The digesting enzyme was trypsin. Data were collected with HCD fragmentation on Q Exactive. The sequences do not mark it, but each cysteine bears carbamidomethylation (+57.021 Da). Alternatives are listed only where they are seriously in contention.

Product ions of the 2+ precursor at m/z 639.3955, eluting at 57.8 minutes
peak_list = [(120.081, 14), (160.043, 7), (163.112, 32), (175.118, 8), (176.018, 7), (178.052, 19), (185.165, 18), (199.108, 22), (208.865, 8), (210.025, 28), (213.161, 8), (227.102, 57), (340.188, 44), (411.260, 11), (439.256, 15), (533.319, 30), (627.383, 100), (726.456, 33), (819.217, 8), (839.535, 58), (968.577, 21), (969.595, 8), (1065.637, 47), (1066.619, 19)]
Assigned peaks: y1 (175.118) | a2 (185.165) | internal-PE-CO (199.108) | b2 (213.161) | internal-PE (227.102) | internal-LPE (340.188) | y7-H2O^2 (411.260) | b4 (439.256) | y9^2 (533.319) | y5 (627.383) | y6 (726.456) | y7 (839.535) | y8 (968.577) | y9 (1065.637)
Best match: VLPEIVPILER [99%]
Chemical formula: C60H104N14O16
Mass error: +0.8 ppm
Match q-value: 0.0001
Neutral mass: 1276.776 Da
Residues the ladder does not order: V1-L2, P7-E10